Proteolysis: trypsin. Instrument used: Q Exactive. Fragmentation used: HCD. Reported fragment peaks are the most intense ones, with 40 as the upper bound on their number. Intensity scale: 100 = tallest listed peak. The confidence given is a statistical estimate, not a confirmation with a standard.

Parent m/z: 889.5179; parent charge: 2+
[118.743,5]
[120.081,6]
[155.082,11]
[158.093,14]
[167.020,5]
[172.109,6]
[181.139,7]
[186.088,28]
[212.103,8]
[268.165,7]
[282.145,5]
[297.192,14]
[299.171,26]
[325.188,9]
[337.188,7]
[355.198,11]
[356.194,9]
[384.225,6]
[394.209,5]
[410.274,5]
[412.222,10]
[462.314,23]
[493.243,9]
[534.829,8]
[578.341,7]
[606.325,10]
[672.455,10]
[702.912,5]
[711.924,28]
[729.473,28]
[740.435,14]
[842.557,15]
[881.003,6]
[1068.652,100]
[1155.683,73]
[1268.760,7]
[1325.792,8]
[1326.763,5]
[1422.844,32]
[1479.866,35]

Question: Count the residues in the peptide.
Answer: Length: 18 residues.

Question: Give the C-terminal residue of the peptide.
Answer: R (arginine).

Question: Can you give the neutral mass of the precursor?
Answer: Using (m/z − 1.00728) × 2, the mass is 1777.021 Da.

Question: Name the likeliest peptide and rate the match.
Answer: NALGPGLSPELGPLPALR(+6) (confidence 99%)

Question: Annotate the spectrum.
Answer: 181.139 -> y1; 462.314 -> y4; 672.455 -> y6; 729.473 -> y7; 842.557 -> y8; 1068.652 -> y10; 534.829 -> y10²⁺; 1155.683 -> y11; 578.341 -> y11²⁺; 1268.760 -> y12; 1325.792 -> y13; 1422.844 -> y14; 711.924 -> y14²⁺; 1479.866 -> y15; 740.435 -> y15²⁺; 186.088 -> b2; 299.171 -> b3; 356.194 -> b4; 282.145 -> b3-NH3; 493.243 -> b6-NH3; 606.325 -> b7-NH3; 158.093 -> a2; 881.003 -> precursor-NH3²⁺; 155.082 -> int. GP; 212.103 -> int. GPG; 268.165 -> int. LGP; 325.188 -> int. LGPG; 355.198 -> int. PGLS

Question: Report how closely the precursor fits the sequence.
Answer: Calculated m/z 889.5170 implies an error of +1.1 ppm.